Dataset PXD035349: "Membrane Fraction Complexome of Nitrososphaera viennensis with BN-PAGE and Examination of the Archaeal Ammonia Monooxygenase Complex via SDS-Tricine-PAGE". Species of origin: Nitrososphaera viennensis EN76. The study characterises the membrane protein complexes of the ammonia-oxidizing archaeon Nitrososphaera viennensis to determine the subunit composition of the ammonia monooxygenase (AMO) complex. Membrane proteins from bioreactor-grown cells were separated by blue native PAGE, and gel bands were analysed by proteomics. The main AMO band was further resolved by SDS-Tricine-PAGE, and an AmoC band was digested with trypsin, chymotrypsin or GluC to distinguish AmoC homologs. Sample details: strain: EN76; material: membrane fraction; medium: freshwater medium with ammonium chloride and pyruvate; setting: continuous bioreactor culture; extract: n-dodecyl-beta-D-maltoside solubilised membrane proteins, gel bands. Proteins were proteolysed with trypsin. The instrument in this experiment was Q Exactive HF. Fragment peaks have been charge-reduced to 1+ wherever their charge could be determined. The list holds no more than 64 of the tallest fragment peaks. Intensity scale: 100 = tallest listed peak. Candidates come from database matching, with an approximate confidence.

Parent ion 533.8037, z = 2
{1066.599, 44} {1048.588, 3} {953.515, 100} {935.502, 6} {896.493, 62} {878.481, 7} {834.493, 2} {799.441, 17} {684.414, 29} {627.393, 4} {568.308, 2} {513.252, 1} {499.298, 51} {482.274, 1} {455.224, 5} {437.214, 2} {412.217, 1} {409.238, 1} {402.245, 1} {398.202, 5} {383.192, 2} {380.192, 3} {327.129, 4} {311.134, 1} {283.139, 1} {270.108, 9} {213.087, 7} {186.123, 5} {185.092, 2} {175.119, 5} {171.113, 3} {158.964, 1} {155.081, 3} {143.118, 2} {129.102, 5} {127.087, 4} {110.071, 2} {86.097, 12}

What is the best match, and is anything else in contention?
IGPDGKPQVR (0.99)

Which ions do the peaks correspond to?
y9 (953.515); y8 (896.493); y4 (499.298); precursor (1066.599); y6 (684.414); y7 (799.441); imm L/I (86.097); internal-GPD (270.108); y8-H2O (878.481); internal-PD (213.087); y9-H2O (935.502); y1 (175.119); internal-PDGK (398.202); internal-GK (186.123); internal-GP-CO (127.087); internal-GPDG (327.129); y5 (627.393); internal-GP (155.081); b2 (171.113); b4 (383.192); b6 (568.308); internal-PD-CO (185.092); a2 (143.118); y3 (402.245); y4-NH3 (482.274)

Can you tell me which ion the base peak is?
The peak at m/z 953.515 is the ion y9, which here means the last 9 residues (GPDGKPQVR), charge 1+.

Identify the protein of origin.
Heat shock protein Hsp20 (hsp20-4, A0A060HNB5), residues 72 to 81.

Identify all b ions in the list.
b2, b4 and b6.